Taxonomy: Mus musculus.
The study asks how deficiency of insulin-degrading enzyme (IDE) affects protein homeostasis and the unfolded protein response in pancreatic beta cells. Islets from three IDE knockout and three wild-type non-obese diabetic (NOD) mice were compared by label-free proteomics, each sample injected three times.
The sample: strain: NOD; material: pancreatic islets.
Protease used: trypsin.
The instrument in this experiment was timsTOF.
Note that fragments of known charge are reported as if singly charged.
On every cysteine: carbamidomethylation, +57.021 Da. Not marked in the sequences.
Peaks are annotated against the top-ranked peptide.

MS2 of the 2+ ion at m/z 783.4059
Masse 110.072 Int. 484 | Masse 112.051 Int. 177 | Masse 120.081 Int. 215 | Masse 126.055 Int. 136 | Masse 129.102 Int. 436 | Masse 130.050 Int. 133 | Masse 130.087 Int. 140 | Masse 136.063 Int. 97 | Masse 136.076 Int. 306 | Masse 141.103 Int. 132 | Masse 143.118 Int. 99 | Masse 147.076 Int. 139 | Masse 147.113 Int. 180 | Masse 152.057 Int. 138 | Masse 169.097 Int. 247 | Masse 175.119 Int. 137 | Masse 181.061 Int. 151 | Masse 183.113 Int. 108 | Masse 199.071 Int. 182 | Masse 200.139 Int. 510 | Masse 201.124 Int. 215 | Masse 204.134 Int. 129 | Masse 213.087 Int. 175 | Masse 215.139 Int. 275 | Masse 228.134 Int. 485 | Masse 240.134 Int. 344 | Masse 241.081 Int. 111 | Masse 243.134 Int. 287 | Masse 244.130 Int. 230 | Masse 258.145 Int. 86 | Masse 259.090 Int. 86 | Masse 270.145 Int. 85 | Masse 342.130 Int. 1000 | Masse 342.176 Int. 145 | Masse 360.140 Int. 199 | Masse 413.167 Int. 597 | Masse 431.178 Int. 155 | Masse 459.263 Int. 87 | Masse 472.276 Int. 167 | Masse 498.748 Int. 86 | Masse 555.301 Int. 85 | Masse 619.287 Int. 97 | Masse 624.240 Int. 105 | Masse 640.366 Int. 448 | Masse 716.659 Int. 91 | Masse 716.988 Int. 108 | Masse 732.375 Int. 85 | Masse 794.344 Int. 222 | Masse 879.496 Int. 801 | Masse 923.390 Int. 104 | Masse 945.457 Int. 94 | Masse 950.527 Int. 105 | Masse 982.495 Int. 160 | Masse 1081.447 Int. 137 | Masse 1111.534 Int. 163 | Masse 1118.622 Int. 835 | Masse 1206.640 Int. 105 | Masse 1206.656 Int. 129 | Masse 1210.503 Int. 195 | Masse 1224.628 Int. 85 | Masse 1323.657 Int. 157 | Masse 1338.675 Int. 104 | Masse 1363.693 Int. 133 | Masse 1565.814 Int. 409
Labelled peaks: 110.072 immonium H | 129.102 y1-H2O | 130.087 y1-NH3 | 147.113 y1 | 200.139 a2 | 204.134 y2 | 228.134 b2 | 342.176 b3 | 982.495 y9 | 1111.534 y10 | 1224.628 y11 | 1338.675 y12
Best candidate: NLNLEDVQAHDLGK - 65%
Observed mass: 1564.797 Da